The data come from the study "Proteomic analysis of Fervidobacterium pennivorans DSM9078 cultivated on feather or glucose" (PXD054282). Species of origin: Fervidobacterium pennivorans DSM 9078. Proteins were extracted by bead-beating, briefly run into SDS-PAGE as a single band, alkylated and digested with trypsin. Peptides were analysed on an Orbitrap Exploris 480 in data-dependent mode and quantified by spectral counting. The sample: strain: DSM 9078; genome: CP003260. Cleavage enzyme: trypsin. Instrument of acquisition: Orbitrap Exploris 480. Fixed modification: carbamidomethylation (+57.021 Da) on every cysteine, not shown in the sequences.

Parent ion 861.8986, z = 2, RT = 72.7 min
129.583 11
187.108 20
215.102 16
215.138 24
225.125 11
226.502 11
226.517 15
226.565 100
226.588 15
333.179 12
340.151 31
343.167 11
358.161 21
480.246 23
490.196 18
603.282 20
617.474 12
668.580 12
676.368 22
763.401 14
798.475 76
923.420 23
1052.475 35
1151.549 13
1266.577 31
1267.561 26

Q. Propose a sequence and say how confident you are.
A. ELDVDVECSPVFGEK (99%)

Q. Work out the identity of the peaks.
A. [(187.108, "internal-DV-28"), (215.102, "internal-DV"), (215.138, "a2"), (225.125, "b2-18"), (333.179, "y3"), (340.151, "b3-18"), (358.161, "b3"), (480.246, "y4"), (676.368, "y6"), (763.401, "y7"), (1052.475, "y9"), (1151.549, "y10"), (1266.577, "y11")]

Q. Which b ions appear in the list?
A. b3.